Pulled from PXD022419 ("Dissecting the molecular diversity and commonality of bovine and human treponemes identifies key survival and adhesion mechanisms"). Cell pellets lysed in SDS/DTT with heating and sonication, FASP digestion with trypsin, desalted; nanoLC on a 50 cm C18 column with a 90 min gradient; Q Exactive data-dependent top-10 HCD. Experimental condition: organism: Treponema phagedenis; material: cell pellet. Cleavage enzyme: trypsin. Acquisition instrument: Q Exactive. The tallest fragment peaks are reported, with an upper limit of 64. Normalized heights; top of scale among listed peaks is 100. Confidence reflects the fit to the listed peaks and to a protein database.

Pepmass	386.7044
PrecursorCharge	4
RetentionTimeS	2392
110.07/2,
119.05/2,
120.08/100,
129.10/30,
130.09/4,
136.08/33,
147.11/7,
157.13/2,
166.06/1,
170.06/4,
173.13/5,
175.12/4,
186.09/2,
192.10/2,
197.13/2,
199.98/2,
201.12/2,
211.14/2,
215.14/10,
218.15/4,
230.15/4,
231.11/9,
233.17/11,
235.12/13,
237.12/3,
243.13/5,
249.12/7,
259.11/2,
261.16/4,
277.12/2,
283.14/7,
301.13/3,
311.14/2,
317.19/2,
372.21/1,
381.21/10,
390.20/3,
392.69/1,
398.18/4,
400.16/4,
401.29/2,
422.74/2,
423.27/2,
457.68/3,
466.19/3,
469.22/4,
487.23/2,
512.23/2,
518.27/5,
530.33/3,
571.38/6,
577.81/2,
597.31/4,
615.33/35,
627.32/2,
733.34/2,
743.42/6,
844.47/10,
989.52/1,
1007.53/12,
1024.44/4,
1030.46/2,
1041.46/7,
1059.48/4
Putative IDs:
1. FLEFYTKPHYAK, 0.99
PTMs: none; Molecular formula: C77H106N16O18; Matched intensity: 79%; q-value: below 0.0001; Measured neutral mass: 1542.788 Da
Identified fragments: 147.11 = y1, 218.15 = y2, 381.21 = y3, 518.27 = y4, 615.33 = y5, 743.42 = y6, 372.21 = y6^2+, 844.47 = y7, 422.74 = y7^2+, 1007.53 = y8, 577.81 = y9^2+, 261.16 = b2, 390.20 = b3, 129.10 = y1-H2O, 130.09 = y1-NH3, 201.12 = y2-NH3, 989.52 = y8-H2O, 233.17 = a2, 215.14 = int(LE-CO), 230.15 = int(TK), 235.12 = int(PH), 243.13 = int(LE), 249.12 = int(EF-CO), 259.11 = int(EF-H2O), 277.12 = int(EF), 283.14 = int(FY-CO), 301.13 = int(HY), 311.14 = int(FY), 398.18 = int(PHY), 469.22 = int(PHYA), 110.07 = imm. H, 120.08 = imm. F, 136.08 = imm. Y